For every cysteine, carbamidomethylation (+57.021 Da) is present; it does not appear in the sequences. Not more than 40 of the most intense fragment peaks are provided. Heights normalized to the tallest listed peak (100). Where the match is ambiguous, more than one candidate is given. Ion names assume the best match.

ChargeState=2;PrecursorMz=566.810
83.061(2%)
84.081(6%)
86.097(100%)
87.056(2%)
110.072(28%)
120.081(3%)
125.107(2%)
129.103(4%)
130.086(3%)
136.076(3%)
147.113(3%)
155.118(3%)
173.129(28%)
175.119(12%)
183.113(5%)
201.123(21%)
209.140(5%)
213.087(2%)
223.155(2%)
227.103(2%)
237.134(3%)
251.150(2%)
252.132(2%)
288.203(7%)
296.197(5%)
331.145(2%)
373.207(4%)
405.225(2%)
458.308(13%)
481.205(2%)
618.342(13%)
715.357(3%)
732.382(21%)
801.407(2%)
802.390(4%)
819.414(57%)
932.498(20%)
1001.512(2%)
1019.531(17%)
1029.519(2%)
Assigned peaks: {"175.119": "y1", "288.203": "y2", "458.308": "y4", "618.342": "y5", "732.382": "y6", "819.414": "y7", "932.498": "y8", "1019.531": "y9", "201.123": "b2", "715.357": "y6-NH3", "801.407": "y7-H2O", "802.390": "y7-NH3", "1001.512": "y9-H2O", "183.113": "b2-H2O", "296.197": "b3-H2O", "173.129": "a2", "331.145": "int CGL", "86.097": "immonium L/I", "87.056": "immonium N"}
Best match: LSLSNCGLLR
Match confidence: very high
Modified residues: only the fixed ones
Chemical formula: C47H85N15O15S
Intensity explained: 79%
Protein's organism: Trichuris suis

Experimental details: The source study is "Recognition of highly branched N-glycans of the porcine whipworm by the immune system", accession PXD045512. Species sampled: Trichuris suis. The digestion used trypsin. Acquisition was done on Q Exactive.